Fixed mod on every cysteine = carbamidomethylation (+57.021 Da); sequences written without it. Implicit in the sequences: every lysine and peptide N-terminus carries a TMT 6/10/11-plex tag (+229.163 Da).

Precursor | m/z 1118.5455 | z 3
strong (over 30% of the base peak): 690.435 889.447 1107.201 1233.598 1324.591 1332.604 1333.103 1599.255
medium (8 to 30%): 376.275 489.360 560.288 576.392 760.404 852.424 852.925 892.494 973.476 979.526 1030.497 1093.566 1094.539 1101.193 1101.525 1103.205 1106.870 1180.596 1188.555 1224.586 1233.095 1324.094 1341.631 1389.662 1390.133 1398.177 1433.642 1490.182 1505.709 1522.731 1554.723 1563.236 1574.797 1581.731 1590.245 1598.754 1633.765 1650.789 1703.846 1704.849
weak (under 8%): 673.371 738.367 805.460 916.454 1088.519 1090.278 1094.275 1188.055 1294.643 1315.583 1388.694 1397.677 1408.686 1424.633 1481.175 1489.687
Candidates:
1) NSELSETRQNSVEQNNNSNSSDNSIK | confident, 99%
Modifications: only the fixed ones
Formula: C127[13C]8H223N41[15N]2O56
Calculated monoisotopic mass: 3352.6133 Da
Precursor mass error: +0.4 ppm
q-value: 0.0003
Species: Plasmodium falciparum
Annotated peaks:
y1 376.275
y2 489.360
b3 560.288
y3 576.392
b4 673.371
y4 690.435
b11^2 738.367
b5 760.404
y5 805.460
b13^2 852.424
b13^2 iso1 852.925
b6 889.447
y6 892.494
b14^2 916.454
b15^2 973.476
y7 979.526
b16^2 1030.497
y8 1093.566
y9 1180.596
b19^2 1188.055
b19^2 iso1 1188.555
y20-NH3^2 1224.586
y20^2 1233.095
y20^2 iso1 1233.598
y10 1294.643
b22-NH3^2 1324.094
b22-NH3^2 iso1 1324.591
b22^2 1332.604
b22^2 iso1 1333.103
b10 1388.694
y23^2 1397.677
y23^2 iso1 1398.177
y11 1408.686
b24-NH3^2 1424.633
b25-NH3^2 1481.175
b25^2 1489.687
b25^2 iso1 1490.182
y25^2 1505.709
y12 1522.731
b12 1574.797
y13-NH3 1633.765
y13 1650.789
b13 1703.846
b13 iso1 1704.849

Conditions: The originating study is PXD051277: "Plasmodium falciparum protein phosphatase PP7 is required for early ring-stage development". The sample originates from Plasmodium falciparum 3D7. The sample: strain: 3D7 DiCre PP7-HA:loxP; material: schizonts (saponin-lysed parasite pellet); medium: RPMI 1640 with Albumax II in human erythrocytes; extract: SMOAC phosphopeptide enrichment, basic reversed-phase fractionation; tmt channels: vehicle (DMSO) vs rapamycin-induced PP7 disruption, 5 each; fraction: fraction 4. Proteolytic enzyme: trypsin. Instrument: Orbitrap Eclipse, CID.